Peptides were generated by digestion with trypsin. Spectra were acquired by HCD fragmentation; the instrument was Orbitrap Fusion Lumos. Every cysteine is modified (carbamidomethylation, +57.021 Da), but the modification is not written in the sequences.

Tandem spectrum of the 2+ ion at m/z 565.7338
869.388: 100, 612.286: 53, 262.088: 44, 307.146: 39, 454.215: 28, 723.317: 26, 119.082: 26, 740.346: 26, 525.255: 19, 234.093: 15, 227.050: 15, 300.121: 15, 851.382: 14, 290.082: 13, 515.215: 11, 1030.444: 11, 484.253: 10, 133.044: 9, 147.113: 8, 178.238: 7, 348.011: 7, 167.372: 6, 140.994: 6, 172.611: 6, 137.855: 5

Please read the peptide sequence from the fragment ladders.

The precursor is at m/z 565.7338, its charge is 2+, and its neutral mass is 1129.453 Da.

y ions in order from the C-terminus, measured from water plus a proton (19.018):
y1 147.113: +128.095 = K
y2 307.146: +160.033 = C(+57.02)
y3 454.215: +147.069 = F
y4 525.255: +71.040 = A
y5 612.286: +87.031 = S
y6 740.346: +128.060 = Q
y7 869.388: +129.042 = E
From the last y ion to the whole peptide (MH+): 261.07 = a gap that fits C(+57.02) + T, or M(+15.99) + N (order open)

So far the sequence reads <261.07>EQSAFCK, with masses in place of the unread parts.

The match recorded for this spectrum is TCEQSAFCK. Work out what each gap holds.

261.07 Da is TC[+57.0215], whose residues add up to 261.078.
Peptide mass: 1129.453 Da (calculated).

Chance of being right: 99%
Peak identities: 147.113 (y1 +K) | 307.146 (y2 +C) | 454.215 (y3 +F) | 525.255 (y4 +A) | 612.286 (y5 +S) | 740.346 (y6 +Q) | 869.388 (y7 +E) | 515.215 (y8++ +C) | 262.088 (b2 +TC) | 723.317 (y6-NH3) | 851.382 (y7-H2O) | 234.093 (a2) | 290.082 (internal-CE) | 133.044 (imm. C(cam))